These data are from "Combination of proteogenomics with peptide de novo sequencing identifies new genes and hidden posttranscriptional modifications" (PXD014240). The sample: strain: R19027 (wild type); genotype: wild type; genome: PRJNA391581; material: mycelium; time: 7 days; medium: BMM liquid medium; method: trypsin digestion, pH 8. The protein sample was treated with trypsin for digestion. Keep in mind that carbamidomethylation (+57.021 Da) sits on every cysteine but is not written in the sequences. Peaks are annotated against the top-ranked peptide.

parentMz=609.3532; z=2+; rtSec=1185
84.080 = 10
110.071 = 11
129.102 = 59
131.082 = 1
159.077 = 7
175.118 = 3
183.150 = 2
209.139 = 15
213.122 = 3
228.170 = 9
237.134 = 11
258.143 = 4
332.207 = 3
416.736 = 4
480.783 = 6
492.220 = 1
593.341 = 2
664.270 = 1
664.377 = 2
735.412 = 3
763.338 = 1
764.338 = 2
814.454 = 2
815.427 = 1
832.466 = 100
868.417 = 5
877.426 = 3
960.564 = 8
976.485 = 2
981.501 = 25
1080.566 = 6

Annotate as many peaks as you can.
175.118 -> y1, 593.341 -> y5, 664.377 -> y6, 735.412 -> y7, 832.466 -> y8, 416.736 -> y8++, 960.564 -> y9, 480.783 -> y9++, 159.077 -> b2, 258.143 -> b3, 814.454 -> y8-H2O, 131.082 -> a2, 228.170 -> internal VK, 84.080 -> immonium K-NH3

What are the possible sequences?
SAVKPAAATFVR, probability 0.99

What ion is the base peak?
The signal at m/z 832.466 is annotated y8: the last 8 residues (PAAATFVR), charge 1+.

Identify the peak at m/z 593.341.
The peak at m/z 593.341 is the ion y5, which here means the last 5 residues (ATFVR), charge 1+.

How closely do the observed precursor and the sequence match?
m/z (calc) = 609.3537; error = -0.8 ppm.

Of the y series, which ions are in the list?
y1, y5, y6, y7, y8 and y9.